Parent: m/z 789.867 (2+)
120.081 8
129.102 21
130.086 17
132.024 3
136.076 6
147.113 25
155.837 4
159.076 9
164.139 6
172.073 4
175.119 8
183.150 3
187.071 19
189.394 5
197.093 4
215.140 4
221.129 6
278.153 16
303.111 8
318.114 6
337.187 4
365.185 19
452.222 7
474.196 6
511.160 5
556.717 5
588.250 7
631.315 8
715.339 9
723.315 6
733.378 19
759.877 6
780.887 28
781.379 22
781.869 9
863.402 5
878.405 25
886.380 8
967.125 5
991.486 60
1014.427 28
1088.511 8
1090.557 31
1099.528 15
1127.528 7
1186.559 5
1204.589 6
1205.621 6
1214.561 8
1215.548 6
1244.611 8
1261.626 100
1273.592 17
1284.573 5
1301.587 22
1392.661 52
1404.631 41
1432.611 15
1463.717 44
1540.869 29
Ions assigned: no assignments
ID: unknown
Measured neutral mass: 1577.719 Da

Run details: Species listed for the study: Spodoptera frugiperda and Trichoplusia ni. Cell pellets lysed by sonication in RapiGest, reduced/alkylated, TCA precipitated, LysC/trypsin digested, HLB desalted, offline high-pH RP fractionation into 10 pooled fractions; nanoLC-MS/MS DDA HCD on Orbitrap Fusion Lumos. Conditions of this sample: strain: High Five; material: cells; extract: tryptic peptides, high pH reversed-phase prefractionated; method: MaxQuant Andromeda peak list, HCD FTMS. Digestion enzyme: trypsin. Multiply charged fragments may be listed at their singly charged m/z, since the data were charge-deconvoluted.